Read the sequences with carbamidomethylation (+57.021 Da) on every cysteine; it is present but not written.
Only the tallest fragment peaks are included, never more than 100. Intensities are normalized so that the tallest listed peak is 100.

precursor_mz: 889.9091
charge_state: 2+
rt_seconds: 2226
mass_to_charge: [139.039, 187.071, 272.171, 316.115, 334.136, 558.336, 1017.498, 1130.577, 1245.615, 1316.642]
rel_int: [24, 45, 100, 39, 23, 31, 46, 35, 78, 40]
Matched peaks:
y2	272.171
y5	558.336
y9	1017.498
y10	1130.577
y11	1245.615
y12	1316.642
b2	187.071
b3	316.115
Best match: ADEFADLESQDTGKPR
Conf.: probable, 90%
PTMs: none; Mass error: -4.6 ppm; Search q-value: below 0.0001

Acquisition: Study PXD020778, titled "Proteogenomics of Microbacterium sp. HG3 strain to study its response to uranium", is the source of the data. Sample: Microbacterium sp. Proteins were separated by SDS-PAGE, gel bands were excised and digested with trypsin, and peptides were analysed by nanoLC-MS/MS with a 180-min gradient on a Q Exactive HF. Recorded for this sample: strain: HG3. Peptides were generated by digestion with trypsin. Which instrument? Q Exactive HF.